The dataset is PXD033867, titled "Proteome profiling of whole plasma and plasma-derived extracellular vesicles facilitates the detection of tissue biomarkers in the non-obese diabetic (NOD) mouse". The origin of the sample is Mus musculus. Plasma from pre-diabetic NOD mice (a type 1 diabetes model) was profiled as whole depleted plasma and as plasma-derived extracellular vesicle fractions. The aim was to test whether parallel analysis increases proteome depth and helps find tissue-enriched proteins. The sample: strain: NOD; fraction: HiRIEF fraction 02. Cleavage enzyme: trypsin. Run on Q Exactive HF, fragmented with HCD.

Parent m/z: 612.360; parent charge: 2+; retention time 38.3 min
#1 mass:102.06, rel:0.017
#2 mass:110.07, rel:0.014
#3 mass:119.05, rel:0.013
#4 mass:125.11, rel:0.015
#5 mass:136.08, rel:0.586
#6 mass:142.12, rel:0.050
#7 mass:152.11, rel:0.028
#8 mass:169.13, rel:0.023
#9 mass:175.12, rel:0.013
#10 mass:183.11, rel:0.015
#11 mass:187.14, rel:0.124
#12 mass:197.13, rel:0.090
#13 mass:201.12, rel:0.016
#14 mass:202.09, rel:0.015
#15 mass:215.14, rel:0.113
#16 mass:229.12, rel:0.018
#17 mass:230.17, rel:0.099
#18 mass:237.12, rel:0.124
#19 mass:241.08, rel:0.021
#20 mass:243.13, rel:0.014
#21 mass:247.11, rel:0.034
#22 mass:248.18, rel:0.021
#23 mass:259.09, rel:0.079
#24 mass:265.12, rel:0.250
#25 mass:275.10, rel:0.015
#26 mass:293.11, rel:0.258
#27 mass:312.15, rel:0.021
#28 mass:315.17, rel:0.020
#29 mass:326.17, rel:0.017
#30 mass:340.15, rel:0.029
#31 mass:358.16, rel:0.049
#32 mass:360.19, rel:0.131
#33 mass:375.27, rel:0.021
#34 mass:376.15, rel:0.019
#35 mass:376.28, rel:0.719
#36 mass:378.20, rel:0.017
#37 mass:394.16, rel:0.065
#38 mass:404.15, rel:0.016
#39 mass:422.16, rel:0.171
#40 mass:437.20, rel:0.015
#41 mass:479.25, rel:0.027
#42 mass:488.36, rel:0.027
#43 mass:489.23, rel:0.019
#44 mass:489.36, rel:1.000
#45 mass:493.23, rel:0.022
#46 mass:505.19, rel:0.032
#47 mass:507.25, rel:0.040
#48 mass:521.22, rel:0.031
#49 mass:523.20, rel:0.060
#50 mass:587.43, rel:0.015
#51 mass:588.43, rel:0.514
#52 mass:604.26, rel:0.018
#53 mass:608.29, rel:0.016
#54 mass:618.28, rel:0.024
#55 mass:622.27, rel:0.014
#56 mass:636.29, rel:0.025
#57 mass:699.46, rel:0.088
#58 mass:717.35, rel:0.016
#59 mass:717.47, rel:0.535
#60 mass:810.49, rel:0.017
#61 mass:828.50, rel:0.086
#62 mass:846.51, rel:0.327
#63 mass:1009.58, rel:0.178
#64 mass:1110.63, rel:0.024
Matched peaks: 376.28 y1+, 489.36 y2+, 588.43 y3+, 717.47 y4+, 846.51 y5+, 1009.58 y6+, 1110.63 y7+, 215.14 b2+, 378.20 b3+, 507.25 b4+, 636.29 b5+, 699.46 y4-H2O+, 828.50 y5-H2O+, 197.13 b2-H2O+, 360.19 b3-H2O+, 489.23 b4-H2O+, 618.28 b5-H2O+, 717.35 b6-H2O+, 187.14 a2+, 479.25 a4+, 608.29 a5+, 201.12 EV-CO internal, 229.12 EV internal, 237.12 TY-CO internal, 241.08 EE-H2O internal, 247.11 TY-H2O internal, 259.09 EE internal, 265.12 TY internal, 275.10 YE-H2O internal, 293.11 YE internal, 340.15 EEV-H2O internal, 358.16 EEV internal, 376.15 TYE-H2O internal, 394.16 TYE internal, 404.15 YEE-H2O internal, 422.16 YEE internal, 521.22 YEEV internal, 523.20 TYEE internal, 102.06 imm. E, 136.08 imm. Y, 230.17 whole tag
Best candidate: LTYEEVLK(+229.16)
Reliability: 99%
Modifications: a TMT 6/10/11-plex tag on K8
Bond coverage: 7 of 7
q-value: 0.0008
Measured neutral mass: 1222.705 Da
Order not shown by the fragments: none